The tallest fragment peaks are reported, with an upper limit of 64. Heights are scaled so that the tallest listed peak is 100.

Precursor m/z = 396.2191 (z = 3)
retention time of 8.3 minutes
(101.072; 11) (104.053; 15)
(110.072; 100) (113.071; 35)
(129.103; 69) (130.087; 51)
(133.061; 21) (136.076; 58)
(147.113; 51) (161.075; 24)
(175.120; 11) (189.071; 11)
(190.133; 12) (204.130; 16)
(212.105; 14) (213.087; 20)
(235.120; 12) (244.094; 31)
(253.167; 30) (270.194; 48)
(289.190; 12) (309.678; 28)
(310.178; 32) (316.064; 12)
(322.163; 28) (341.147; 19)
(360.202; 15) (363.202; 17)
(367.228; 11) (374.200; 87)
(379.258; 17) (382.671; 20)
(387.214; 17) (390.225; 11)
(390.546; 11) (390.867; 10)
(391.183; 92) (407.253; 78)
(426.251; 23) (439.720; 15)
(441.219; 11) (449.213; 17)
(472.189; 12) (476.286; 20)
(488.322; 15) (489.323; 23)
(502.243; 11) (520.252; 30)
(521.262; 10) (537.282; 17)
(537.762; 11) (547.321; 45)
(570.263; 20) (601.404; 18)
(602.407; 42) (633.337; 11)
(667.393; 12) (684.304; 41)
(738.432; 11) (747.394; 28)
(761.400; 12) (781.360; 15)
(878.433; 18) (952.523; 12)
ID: HPDVALQHAAK
Est. probability: 0.99
Not ruled out: none in contention
Modified residues: none | Elemental formula: C52H83N17O15 | Calculated mass: 1185.6255 Da | Error: +8.4 ppm | Explained intensity: 29% | Bonds covered: 7 of 10 | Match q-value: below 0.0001 | Species: Methanococcus maripaludis
Interpreted peaks:
147.11 y1
289.19 y3
426.25 y4
667.39 y6
738.43 y7
952.52 y9
235.12 b2
449.21 b4
520.25 b5
633.34 b6
761.40 b7
129.10 y1-H2O
130.09 y1-NH3
537.28 y5-NH3
502.24 b5-H2O
441.22 b8-NH3++
390.55 precursor-NH3+++
101.07 imm(Q)
110.07 imm(H)
Further peaks fit a co-eluting peptide: IRHPNEMYK/3 at m/z 396.54, with b2 270.19, y2 310.18, b3 407.25, y4 570.26, y5 684.30, b6 747.39, y6 781.36, b7 878.43

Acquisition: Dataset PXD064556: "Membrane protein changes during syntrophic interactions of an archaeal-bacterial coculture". Organisms in this study: Nitratidesulfovibrio vulgaris str. Hildenborough and Methanococcus maripaludis S2. Conditions of this sample: material: whole cells; medium: CCMA medium, anaerobic, 37 °C; time: stationary phase. For digestion, trypsin was used. The instrument in this experiment was Orbitrap Exploris 480; ions were fragmented by HCD.